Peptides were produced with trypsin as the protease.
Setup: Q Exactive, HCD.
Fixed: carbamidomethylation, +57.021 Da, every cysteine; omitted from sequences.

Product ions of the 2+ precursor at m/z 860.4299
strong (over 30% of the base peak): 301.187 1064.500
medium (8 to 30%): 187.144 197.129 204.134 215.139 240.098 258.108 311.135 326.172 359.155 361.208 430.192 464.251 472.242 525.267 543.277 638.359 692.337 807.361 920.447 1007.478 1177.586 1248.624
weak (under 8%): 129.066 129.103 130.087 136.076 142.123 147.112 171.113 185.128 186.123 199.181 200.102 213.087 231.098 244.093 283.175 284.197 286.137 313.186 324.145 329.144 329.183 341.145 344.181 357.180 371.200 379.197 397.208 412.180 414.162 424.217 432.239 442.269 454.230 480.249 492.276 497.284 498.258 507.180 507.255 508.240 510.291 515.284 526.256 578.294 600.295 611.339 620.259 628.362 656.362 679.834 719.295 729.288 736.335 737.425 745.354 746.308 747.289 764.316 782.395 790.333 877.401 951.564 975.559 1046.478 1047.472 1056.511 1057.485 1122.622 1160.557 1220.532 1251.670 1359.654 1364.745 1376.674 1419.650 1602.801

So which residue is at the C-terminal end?
Lysine [K].

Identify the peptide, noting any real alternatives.
LTEQALGSLN[+0.9840]NNYPGK
Confidence: strong

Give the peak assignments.
301.19 [y3], 1064.50 [y10], 1177.59 [y11], 543.28 [b5], 807.36 [y7], 692.34 [y6], 1248.62 [y12], 258.11 [int. EQ], 430.19 [int. TEQA], 525.27 [b5-H2O], 1007.48 [y9], 920.45 [y8], 359.16 [int. TEQ], 215.14 [b2], 311.14 [int. EQA-H2O], 240.10 [int. EQ-H2O], 464.25 [y4], 204.13 [y2], 197.13 [b2-H2O], 326.17 [b3-H2O], 472.24 [b4], 187.14 [a2], 329.14 [int. EQA], 147.11 [y1], 656.36 [b6], 1047.47 [y10-NH3], 231.10 [int. TE], 515.28 [a5], 578.29 [y5], 200.10 [int. QA], 129.10 [y1-H2O], 283.18 [y3-H2O], 526.26 [b5-NH3], 313.19 [int. QAL], 454.23 [b4-H2O], 136.08 [imm(Y)], 679.83 [y13-H2O++], 130.09 [y1-NH3], 185.13 [int. AL], 1359.65 [y13-NH3], 344.18 [b3], 1160.56 [y11-NH3], 790.33 [y7-NH3], 1376.67 [y13], 507.18 [int. N[+0.9840]NNY], 628.36 [a6], 329.18 [int. ALGS], 341.15 [int. TEQ-H2O], 213.09 [int. TE-H2O], 171.11 [int. LG], 186.12 [y2-H2O]